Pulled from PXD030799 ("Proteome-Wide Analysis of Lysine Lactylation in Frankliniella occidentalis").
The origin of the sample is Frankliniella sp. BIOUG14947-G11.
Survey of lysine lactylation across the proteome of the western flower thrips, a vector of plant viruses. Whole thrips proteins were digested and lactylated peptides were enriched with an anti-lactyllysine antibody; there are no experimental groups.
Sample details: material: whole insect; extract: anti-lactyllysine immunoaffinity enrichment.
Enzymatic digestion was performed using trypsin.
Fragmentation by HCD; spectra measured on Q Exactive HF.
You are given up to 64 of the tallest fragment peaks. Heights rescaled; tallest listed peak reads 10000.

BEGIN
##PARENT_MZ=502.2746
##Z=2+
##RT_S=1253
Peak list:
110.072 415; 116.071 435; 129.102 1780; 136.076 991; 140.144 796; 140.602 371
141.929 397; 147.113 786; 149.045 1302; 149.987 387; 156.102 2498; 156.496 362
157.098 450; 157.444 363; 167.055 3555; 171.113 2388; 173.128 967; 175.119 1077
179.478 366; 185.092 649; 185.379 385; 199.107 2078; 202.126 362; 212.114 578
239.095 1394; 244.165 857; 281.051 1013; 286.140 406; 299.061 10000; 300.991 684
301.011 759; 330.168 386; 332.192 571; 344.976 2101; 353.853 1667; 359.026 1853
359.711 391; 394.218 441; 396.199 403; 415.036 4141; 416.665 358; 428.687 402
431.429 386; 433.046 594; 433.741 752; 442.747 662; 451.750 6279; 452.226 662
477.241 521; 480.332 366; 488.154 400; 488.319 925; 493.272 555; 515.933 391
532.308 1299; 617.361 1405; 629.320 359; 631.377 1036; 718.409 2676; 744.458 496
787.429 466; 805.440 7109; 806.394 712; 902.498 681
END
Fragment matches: y1 (175.119) | y3 (488.319) | y4 (617.361) | y5 (718.409) | y5++ (359.711) | y6 (805.440) | y7 (902.498) | y7++ (451.750) | b2 (199.107) | b3 (286.140) | y6-H2O (787.429) | y6-H2O++ (394.218) | y7-H2O++ (442.747) | a2 (171.113) | parent-H2O++ (493.272)
Interpretation: TPSTEK(+72.02)LR
Estimated probability: 90%
Modifications: lactylation on K6; Formula: C42H74N12O16; Theoretical neutral mass: 1002.5346 Da; Error: +0.1 ppm; Backbone bonds with an ion: 6 of 7; Neutral mass: 1002.535 Da; Residues the ladder does not order: K6-L7